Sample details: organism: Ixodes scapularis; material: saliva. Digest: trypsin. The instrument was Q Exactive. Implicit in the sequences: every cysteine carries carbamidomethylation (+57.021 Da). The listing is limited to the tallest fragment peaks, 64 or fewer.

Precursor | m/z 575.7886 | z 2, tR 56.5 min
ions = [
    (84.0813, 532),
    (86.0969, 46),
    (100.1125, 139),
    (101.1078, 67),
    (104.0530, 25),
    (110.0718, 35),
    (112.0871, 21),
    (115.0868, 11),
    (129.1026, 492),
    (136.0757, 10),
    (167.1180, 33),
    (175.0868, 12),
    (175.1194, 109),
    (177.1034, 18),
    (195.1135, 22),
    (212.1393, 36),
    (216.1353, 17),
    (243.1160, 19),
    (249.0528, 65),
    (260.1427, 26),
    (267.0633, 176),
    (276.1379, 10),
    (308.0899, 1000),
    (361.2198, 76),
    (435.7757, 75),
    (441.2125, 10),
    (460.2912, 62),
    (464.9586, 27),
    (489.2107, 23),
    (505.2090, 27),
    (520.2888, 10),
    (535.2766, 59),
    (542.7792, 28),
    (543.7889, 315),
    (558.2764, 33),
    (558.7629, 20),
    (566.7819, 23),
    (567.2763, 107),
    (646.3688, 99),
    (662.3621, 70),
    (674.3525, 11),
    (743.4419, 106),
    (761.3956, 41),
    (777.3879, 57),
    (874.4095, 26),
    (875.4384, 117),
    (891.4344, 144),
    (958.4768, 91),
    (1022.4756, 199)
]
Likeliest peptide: KMNDW[Oxidation]VSVR
ID confidence: likely
Also possible: KM[Oxidation]NDWVSVR (unlikely)
Same sequence; the site is what is uncertain.
Assigned peaks (first sequence): {"y1": 175.1194, "y3": 361.2198, "y4": 460.2912, "y5": 662.3621, "y6": 777.3879, "y7": 891.4344, "y8": 1022.4756, "b2": 260.1427, "b4": 489.2107, "y7-NH3": 874.4095, "b2-NH3": 243.1160, "a1": 101.1078, "parent-H2O(2+)": 566.7819, "parent-NH3(2+)": 567.2763, "imm. K-NH3": 84.0813, "imm. M": 104.0530, "imm. R-NH3": 112.0871}